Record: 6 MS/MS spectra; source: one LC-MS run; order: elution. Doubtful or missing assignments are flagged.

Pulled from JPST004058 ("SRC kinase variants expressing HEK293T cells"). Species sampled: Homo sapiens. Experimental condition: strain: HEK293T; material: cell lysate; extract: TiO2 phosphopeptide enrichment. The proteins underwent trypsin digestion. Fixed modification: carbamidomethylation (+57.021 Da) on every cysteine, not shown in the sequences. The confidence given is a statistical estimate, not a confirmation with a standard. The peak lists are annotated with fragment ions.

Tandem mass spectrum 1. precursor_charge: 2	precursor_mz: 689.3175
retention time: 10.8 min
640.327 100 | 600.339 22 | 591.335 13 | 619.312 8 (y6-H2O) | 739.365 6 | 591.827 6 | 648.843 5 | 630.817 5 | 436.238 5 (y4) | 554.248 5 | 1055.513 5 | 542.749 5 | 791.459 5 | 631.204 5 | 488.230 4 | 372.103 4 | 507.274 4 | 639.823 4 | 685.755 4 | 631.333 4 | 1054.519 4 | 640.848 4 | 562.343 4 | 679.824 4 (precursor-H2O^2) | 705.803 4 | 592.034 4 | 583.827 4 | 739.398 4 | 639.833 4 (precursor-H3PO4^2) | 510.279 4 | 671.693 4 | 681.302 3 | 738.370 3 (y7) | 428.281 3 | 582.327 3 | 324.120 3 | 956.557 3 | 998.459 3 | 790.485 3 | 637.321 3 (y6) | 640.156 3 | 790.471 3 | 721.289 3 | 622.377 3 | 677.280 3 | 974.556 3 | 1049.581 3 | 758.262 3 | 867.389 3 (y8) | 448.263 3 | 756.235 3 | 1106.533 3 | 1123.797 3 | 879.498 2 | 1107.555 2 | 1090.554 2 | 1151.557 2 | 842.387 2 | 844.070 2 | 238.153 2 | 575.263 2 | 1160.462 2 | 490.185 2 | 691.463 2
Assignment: KTS[Phospho]LETSNSTTK as its M+1 isotope (long shot) / KT[Phospho]SLETSNSTTK as its M+1 isotope (long shot)
Same sequence; the site is what is uncertain.

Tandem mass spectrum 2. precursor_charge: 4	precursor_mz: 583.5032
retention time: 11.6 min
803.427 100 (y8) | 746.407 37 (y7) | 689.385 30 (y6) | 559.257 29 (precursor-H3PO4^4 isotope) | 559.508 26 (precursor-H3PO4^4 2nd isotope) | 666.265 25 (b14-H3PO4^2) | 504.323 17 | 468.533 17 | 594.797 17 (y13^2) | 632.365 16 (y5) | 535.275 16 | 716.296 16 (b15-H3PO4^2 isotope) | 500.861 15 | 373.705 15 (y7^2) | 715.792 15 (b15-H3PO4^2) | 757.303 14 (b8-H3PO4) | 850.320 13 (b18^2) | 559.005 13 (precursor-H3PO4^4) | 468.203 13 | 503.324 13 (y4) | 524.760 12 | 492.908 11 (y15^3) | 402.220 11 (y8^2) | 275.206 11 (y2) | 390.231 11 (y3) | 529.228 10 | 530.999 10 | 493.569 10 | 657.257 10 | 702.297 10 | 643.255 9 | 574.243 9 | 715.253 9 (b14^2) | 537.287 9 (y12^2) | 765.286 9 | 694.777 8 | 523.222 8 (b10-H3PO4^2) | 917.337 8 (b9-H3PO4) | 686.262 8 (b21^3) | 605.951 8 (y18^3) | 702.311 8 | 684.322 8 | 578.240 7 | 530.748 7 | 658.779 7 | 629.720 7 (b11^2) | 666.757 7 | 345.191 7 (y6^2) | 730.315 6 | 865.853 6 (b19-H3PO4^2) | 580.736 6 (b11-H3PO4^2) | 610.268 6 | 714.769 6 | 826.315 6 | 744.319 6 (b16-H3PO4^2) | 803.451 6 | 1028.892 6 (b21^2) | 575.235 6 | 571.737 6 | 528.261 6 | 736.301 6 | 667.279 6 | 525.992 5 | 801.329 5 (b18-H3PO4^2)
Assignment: GGS[Phospho]PHHSDCKN[Deamidated]GGGVGGGELDKK (very likely)

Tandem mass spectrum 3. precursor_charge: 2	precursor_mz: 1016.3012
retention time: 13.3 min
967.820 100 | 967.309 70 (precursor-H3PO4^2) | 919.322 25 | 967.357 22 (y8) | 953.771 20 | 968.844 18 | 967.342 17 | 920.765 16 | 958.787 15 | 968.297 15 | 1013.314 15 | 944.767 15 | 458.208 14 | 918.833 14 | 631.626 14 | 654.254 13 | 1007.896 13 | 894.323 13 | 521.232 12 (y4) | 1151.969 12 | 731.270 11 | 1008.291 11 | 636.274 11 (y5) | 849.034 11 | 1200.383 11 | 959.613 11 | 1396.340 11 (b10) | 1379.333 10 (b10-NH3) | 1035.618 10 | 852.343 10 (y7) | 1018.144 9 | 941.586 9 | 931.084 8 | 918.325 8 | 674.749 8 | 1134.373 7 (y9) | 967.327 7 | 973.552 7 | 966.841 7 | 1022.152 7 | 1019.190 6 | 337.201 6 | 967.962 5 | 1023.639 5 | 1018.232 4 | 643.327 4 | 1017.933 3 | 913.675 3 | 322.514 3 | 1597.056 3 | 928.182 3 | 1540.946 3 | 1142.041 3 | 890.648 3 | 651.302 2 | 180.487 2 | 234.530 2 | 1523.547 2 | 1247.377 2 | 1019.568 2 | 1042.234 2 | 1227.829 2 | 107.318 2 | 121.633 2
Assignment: Y[Phospho]RSS[Phospho]EDS[Phospho]DSEDMENK (long shot) / Y[Phospho]RS[Phospho]SEDS[Phospho]DSEDMENK (long shot) / YRS[Phospho]S[Phospho]EDS[Phospho]DSEDMENK (long shot)
Same sequence; the site is what is uncertain.

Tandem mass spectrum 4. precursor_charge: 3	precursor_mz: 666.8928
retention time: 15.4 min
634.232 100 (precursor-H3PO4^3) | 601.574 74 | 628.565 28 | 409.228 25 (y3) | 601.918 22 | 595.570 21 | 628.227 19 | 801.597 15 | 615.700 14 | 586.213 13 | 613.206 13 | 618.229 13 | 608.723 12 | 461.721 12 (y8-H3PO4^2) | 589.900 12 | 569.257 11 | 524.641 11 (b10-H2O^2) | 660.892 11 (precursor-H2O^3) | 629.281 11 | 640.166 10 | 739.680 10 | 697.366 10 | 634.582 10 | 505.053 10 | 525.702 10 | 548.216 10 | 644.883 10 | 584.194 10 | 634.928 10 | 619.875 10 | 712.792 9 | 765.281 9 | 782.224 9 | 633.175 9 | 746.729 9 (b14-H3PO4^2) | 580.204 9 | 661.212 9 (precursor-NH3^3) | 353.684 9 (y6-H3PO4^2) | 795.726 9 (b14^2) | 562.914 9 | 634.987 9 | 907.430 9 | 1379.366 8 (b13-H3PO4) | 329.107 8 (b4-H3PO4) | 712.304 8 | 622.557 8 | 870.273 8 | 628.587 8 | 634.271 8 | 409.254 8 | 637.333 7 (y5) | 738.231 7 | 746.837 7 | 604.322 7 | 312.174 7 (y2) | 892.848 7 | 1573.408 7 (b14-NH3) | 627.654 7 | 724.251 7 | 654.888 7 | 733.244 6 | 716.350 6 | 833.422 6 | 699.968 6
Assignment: GSS[Phospho]DGRGS[Phospho]DSES[Phospho]DLPHR (long shot) / GSS[Phospho]DGRGS[Phospho]DS[Phospho]ESDLPHR (long shot) / GS[Phospho]SDGRGS[Phospho]DSES[Phospho]DLPHR (long shot) / GS[Phospho]SDGRGS[Phospho]DS[Phospho]ESDLPHR (long shot)
Same sequence; the site is what is uncertain.

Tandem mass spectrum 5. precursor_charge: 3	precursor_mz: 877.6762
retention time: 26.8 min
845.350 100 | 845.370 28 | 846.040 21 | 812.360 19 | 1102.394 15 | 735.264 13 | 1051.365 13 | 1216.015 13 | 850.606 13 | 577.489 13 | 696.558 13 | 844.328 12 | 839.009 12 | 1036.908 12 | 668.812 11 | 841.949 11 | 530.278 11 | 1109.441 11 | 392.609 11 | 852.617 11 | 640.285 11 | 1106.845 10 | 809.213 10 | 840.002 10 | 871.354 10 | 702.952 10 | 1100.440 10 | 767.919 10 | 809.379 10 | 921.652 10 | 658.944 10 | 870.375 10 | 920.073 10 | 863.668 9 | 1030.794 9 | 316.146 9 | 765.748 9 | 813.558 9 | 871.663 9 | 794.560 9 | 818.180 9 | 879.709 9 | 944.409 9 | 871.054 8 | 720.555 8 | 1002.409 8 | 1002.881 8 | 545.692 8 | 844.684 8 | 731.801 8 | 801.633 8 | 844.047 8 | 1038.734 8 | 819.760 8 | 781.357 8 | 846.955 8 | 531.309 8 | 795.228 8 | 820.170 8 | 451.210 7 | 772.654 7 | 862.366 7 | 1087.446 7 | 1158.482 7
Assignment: no peptide assigned

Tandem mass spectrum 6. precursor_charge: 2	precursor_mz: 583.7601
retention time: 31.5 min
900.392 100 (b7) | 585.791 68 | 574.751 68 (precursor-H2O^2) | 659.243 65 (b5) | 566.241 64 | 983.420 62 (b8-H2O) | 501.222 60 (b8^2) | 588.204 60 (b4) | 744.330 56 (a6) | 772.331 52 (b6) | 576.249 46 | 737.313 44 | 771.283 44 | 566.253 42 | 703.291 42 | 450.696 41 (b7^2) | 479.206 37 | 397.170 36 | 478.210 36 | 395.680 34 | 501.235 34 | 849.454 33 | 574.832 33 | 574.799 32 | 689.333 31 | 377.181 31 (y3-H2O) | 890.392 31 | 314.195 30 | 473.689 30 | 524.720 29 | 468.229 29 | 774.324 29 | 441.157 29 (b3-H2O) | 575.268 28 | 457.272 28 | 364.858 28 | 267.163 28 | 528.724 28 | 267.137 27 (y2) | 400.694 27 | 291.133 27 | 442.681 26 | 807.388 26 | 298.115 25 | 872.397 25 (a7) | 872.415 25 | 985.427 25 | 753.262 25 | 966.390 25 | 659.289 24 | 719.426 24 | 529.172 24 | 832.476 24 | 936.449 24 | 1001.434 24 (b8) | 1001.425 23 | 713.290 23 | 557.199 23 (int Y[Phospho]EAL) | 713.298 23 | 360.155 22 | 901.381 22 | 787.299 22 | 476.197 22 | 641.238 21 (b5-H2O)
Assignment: SKY[Phospho]EALQTF (very likely)